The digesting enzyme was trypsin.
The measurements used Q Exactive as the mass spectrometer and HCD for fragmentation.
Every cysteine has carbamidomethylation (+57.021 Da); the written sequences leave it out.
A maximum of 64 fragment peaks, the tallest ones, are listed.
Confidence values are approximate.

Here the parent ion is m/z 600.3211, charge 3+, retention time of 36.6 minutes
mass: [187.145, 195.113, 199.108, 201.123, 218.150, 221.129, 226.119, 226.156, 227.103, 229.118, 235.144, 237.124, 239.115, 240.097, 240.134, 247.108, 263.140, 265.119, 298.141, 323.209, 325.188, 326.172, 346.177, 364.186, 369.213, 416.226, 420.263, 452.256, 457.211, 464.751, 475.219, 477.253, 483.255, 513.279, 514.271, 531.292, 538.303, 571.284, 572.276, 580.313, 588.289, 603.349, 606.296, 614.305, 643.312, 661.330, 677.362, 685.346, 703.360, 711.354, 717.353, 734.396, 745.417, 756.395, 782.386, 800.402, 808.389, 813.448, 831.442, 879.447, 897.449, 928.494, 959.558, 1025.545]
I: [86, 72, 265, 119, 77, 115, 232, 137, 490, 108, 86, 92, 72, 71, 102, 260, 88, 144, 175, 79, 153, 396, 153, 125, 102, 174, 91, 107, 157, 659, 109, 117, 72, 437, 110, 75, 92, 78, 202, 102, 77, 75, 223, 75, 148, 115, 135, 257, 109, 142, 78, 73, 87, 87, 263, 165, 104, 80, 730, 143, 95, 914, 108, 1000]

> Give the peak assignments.
- int. PP, 195.113
- int. PQ(+0.98)-CO, 199.108
- y2-NH3, 201.123
- y2, 218.150
- int. PK, 226.156
- int. PQ(+0.98), 227.103
- int. Q(+0.98)V, 229.118
- int. VY-CO, 235.144
- int. YT-CO, 237.124
- int. YT-H2O, 247.108
- int. VY, 263.140
- int. YT, 265.119
- b3, 298.141
- int. PPK, 323.209
- int. PQ(+0.98)V, 326.172
- int. VYT-H2O, 346.177
- int. VYT, 364.186
- y7++, 416.226
- int. PPPK, 420.263
- int. PPKE, 452.256
- y8++, 464.751
- y4, 477.253
- int. PKEQ, 483.255
- y9++, 513.279
- int. PPKEQ, 580.313
- y5-H2O, 588.289
- y5, 606.296
- b6-H2O, 643.312
- b6, 661.330
- int. PPPKEQ, 677.362
- int. PPKEQM, 711.354
- y6-NH3, 717.353
- y6, 734.396
- b7-H2O, 756.395
- y7, 831.442
- y8, 928.494
- y9, 1025.545

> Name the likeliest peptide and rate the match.
1) APQ(+0.98)VYTIPPPKEQMAK (strong)